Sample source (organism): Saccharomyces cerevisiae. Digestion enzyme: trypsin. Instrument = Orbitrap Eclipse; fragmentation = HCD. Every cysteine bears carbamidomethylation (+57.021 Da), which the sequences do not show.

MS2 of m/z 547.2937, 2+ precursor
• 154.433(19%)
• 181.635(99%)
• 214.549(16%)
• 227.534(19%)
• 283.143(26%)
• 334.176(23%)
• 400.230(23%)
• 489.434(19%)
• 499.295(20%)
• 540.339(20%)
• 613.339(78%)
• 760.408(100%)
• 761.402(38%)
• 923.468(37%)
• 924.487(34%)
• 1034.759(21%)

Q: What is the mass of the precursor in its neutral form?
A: The value is 1092.573 Da, the product of (m/z − 1.00728) and 2.

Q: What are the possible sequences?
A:
  GLYFNVRPQ (0.99)

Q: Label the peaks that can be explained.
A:
m/z 334.176: b3
m/z 400.230: y3
m/z 499.295: y4
m/z 613.339: y5
m/z 760.408: y6
m/z 923.468: y7

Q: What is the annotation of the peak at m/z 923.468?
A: m/z 923.468 is y7: the last 7 residues (YFNVRPQ), charge 1+.